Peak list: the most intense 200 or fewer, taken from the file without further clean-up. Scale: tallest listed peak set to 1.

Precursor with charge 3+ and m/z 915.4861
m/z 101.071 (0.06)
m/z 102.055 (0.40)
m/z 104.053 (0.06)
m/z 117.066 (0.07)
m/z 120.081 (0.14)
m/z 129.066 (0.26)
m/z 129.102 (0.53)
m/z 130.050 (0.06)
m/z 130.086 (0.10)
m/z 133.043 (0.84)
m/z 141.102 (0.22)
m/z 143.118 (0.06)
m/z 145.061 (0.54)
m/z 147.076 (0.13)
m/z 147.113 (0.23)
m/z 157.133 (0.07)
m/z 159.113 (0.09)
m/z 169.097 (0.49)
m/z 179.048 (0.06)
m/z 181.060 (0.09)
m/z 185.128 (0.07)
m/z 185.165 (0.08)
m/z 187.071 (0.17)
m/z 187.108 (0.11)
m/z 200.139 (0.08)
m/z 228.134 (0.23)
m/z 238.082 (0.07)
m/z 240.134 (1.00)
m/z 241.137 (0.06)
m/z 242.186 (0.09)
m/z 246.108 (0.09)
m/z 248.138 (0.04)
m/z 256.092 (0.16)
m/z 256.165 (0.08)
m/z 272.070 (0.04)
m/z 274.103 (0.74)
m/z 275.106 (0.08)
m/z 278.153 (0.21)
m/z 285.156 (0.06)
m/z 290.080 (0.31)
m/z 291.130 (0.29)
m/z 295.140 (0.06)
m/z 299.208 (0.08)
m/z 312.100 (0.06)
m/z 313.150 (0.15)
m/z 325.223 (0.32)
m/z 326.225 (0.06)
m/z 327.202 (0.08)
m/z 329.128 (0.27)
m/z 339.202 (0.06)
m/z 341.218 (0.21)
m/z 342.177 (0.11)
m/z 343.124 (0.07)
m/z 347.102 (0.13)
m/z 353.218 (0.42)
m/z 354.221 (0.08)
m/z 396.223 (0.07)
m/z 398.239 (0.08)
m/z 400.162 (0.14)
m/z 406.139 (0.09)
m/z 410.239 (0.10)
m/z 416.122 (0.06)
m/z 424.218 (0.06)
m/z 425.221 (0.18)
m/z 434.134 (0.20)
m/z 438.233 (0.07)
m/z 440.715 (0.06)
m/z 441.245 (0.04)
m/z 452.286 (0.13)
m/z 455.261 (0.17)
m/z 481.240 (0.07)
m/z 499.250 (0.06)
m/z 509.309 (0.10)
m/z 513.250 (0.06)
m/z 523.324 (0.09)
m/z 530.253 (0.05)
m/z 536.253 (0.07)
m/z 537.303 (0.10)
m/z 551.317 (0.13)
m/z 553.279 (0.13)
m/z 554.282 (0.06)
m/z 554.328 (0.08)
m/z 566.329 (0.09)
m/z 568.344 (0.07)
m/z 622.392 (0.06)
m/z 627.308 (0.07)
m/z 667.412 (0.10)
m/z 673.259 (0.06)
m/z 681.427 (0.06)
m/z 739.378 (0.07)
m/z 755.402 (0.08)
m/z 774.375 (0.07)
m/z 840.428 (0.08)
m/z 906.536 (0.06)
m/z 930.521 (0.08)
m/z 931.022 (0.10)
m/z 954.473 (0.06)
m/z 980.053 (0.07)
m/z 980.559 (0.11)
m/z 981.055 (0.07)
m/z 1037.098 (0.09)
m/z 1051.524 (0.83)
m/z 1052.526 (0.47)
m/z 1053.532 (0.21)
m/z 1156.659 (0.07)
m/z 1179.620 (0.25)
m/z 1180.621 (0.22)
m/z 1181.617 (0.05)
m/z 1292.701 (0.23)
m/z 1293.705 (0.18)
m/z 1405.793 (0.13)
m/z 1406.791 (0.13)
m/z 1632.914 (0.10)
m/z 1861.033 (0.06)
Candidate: SGEC(+57.02)PAAIVGGINLLLKPNTSVQFMK
Assignment confidence: high
Modified residues: carbamidomethylation on C4 | Elemental formula: C121H202N32O36S2 | Calculated monoisotopic mass: 2743.4401 Da | Error: -1.3 ppm | Share of listed intensity explained: 69% | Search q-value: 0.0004 | Protein: Fatty acid synthase (Fasn, P12785) | Protein's organism: Rattus norvegicus | Residues the ladder does not order: S1-G2, P5-A7, G10-I12, N13-L14, S21-V22
Fragment assignments: y1 at 147.113 | y2 at 278.153 | y3 at 425.221 | y4 at 553.279 | y6 at 739.378 | y7 at 840.428 | y8 at 954.473 | y9 at 1051.524 | y10 at 1179.620 | y11 at 1292.701 | y12 at 1405.793 | y14 at 1632.914 | y17++ at 930.521 | y18++ at 980.053 | b2 at 145.061 | b3 at 274.103 | b4 at 434.134 | b7 at 673.259 | y1-H2O at 129.102 | y1-NH3 at 130.086 | y4-NH3 at 536.253 | b3-H2O at 256.092 | b4-H2O at 416.122 | a2 at 117.066 | a3 at 246.108 | a4 at 406.139 | internal-GGI at 228.134 | internal-PAA at 240.134 | internal-AAI at 256.165 | internal-GIN at 285.156 | internal-PNT-H2O at 295.140 | internal-PNT at 313.150 | internal-IVGG at 327.202 | internal-C(+57.02)PA at 329.128 | internal-INL at 341.218 | internal-GGIN at 342.177 | internal-GEC(+57.02) at 347.102 | internal-PAAI at 353.218 | internal-GINL at 398.239 | internal-C(+57.02)PAA at 400.162 | internal-KPNT at 441.245 | internal-PAAIV at 452.286 | internal-PNTSV at 499.250 | internal-PAAIVG at 509.309 | internal-PNTSVQ at 627.308 | imm(Q) at 101.071 | imm(E) at 102.055 | imm(M) at 104.053 | imm(F) at 120.081 | imm(C(cam)) at 133.043 | internal-PAA 13C at 241.137 | b3 13C at 275.106 | internal-PAAI 13C at 354.221 | y4 13C at 554.282 | y17++ 13C at 931.022 | y18++ 13C at 980.559 | y18++ 13C2 at 981.055 | y9 13C at 1052.526 | y9 13C2 at 1053.532 | y10 13C at 1180.621 | y10 13C2 at 1181.617 | y11 13C at 1293.705 | y12 13C at 1406.791

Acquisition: The sample was sourced from Rattus norvegicus. Sample conditions: method: nanoLC-MS/MS, data-dependent acquisition, label-free. Enzymatic digestion was performed using trypsin.